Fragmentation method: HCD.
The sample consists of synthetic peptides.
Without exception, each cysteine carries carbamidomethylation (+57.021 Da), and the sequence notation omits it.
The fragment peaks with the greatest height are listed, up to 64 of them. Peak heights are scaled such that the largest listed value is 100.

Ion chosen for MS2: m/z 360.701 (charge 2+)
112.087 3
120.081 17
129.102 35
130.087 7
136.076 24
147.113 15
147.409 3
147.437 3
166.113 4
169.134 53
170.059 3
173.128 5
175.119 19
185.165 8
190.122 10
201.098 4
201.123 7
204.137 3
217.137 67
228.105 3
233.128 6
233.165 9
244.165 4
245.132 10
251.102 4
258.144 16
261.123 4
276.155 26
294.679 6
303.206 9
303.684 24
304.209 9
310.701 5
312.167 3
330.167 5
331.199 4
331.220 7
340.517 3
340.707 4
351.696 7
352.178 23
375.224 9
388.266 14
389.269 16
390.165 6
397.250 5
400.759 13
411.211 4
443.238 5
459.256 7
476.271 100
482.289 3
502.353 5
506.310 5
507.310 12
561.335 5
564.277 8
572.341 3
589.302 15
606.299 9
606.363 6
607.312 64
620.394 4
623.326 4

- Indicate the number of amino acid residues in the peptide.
  6 residues long.

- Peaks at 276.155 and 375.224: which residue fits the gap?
  The gap amounts to 99.069; the matching residue is valine (V) at residue mass 99.068.

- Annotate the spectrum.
  147.113 is y1; 276.155 is y2; 375.224 is y3; 476.271 is y4; 607.312 is y5; 245.132 is b2; 129.102 is y1-H2O; 130.087 is y1-NH3; 258.144 is y2-H2O; 589.302 is y5-H2O; 217.137 is a2; 351.696 is parent-H2O^2; 173.128 is int TV-CO; 201.123 is int TV; 330.167 is int TVE

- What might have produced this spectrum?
  LMTVEK
Conf.: 99%

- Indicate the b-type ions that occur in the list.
  b2.

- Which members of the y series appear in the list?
  y1, y2, y3, y4 and y5.

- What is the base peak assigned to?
  m/z 476.271 corresponds to y4, i.e. the last 4 residues (TVEK), charge 1+.

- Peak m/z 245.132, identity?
  m/z 245.132, ion b2, the first 2 residues (LM), charge 1+.